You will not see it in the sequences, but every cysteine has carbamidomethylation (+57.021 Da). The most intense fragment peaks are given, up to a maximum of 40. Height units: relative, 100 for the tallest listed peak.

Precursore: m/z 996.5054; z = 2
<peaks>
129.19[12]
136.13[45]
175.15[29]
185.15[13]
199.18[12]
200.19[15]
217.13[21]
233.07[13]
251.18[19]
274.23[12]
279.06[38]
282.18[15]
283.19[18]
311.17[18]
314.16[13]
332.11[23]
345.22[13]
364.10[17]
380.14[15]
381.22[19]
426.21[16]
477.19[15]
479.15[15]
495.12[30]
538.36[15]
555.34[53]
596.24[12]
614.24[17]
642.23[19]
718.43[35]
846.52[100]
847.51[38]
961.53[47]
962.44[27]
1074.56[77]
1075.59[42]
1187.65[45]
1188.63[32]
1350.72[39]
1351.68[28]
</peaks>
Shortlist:
  YDTDFYILDKYPLAVR	99%
Mods: none | Theoretical neutral mass: 1991.0040 Da | Explained intensity: 72% | Cleavages seen: 13 of 15 | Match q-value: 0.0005 | Residues whose order the peaks leave open: Y1-D2, P12-L13
Explained peaks:
<peaks>
129.19[12] [unknown]
136.13[45] [unknown]
175.15[29] [y1]
185.15[13] [unknown]
199.18[12] [unknown]
200.19[15] [unknown]
217.13[21] [unknown]
233.07[13] [unknown]
251.18[19] [a2]
274.23[12] [y2]
279.06[38] [b2]
282.18[15] [unknown]
283.19[18] [unknown]
311.17[18] [unknown]
314.16[13] [unknown]
332.11[23] [unknown]
345.22[13] [y3]
364.10[17] [unknown]
380.14[15] [b3]
381.22[19] [unknown]
426.21[16] [unknown]
477.19[15] [b4-H2O]
479.15[15] [unknown]
495.12[30] [b4]
538.36[15] [y5-NH3]
555.34[53] [y5]
596.24[12] [unknown]
614.24[17] [a5]
642.23[19] [b5]
718.43[35] [y6]
846.52[100] [y7]
847.51[38] [y7 isotope]
961.53[47] [y8]
962.44[27] [y8 isotope]
1074.56[77] [y9]
1075.59[42] [y9 isotope]
1187.65[45] [y10]
1188.63[32] [y10 isotope]
1350.72[39] [y11]
1351.68[28] [y11 isotope]
</peaks>

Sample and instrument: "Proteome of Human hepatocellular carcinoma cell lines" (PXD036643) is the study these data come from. The origin of the sample is Homo sapiens. Sample conditions: run type: fraction series; strain: HCCLM3; material: cultured cells; health: hepatocellular carcinoma; medium: DMEM with 10% fetal bovine serum; extract: whole-cell lysate tryptic peptides, high-pH reversed-phase fractionated; fraction: 6. The protein sample was treated with trypsin for digestion. The measurements used Q Exactive HF as the mass spectrometer and HCD for fragmentation. Expect fragment mass errors of up to 0.5 m/z.